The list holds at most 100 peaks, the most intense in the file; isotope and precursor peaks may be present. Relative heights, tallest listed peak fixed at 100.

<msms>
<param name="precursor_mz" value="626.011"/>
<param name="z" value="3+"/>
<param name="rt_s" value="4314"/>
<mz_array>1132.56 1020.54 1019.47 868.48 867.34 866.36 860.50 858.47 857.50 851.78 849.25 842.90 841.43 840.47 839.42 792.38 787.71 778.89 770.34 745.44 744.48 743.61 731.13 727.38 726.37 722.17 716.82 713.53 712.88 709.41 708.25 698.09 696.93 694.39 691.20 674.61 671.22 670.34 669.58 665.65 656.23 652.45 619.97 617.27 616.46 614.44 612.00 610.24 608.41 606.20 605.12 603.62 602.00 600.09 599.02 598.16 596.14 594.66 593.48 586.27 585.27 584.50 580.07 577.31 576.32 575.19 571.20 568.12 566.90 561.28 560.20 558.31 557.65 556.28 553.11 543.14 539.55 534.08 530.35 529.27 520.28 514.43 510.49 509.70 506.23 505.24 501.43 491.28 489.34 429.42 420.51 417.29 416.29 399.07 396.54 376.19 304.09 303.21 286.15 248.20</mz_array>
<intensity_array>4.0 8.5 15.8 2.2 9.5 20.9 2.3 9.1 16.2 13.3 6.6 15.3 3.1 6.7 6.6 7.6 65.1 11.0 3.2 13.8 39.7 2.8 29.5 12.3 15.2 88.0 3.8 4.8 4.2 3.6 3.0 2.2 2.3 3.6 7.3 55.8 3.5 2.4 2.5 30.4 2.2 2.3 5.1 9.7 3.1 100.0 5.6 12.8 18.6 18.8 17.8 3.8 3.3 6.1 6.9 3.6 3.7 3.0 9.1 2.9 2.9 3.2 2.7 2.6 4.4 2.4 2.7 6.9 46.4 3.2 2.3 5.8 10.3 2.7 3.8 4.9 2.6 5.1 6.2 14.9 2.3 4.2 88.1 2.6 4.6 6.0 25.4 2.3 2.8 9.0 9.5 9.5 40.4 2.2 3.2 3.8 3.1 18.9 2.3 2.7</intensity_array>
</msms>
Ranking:
#1 (tmt)-QM(ox)ADTGK(ac)LNTLLQR, 0.99
Molecular formula: C76[13C]4H139N22[15N]O26S | Theoretical neutral mass: 1875.0087 Da | From protein: Heterogeneous nuclear ribonucleoprotein U (HNRNPU, Q00839) | Location: 545-558 | Protein's organism: Homo sapiens | Precursor neutral mass: 1875.011 Da | Residues the ladder does not order: Q1-M2, N9-T10
Annotation:
286.15: y2-NH3+
303.21: y2+
416.29: y3+
417.29: y3+ iso1
429.42: y7++
505.24: b2+
510.49: b7++
514.43: y8++
529.27: y4+
530.35: y4+ iso1
566.90: b8++
576.32: b3+
593.48: y10++
674.61: b10++
722.17: b11-H2O++
726.37: y6-H2O+
731.13: b11++
744.48: y6+
745.44: y6+ iso1
778.89: b12-NH3++ or b12-H2O++
787.71: b12++
792.38: b5+
842.90: b13-NH3++ or b13-H2O++
851.78: b13++
857.50: y7+
858.47: y7+ iso1
1019.47: b7+
1020.54: b7+ iso1
1132.56: b8+

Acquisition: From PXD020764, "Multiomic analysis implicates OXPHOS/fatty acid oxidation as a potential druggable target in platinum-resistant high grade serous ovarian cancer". The sample was obtained from Homo sapiens. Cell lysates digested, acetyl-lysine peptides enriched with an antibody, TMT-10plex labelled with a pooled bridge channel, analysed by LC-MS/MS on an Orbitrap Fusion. Sample details: material: cells; health: high grade serous ovarian cancer; extract: acetyl-lysine peptide enrichment (acetylome); multiplexed conditions: cell line pairs (platinum-sensitive and resistant), carboplatin 8 h, 24 h or vehicle, plus bridge channel. Digestion enzyme: trypsin. The fragmentation method was CID, and the measurements were made on Orbitrap Fusion. Fragments were measured at unit resolution, so match them within 0.5 m/z.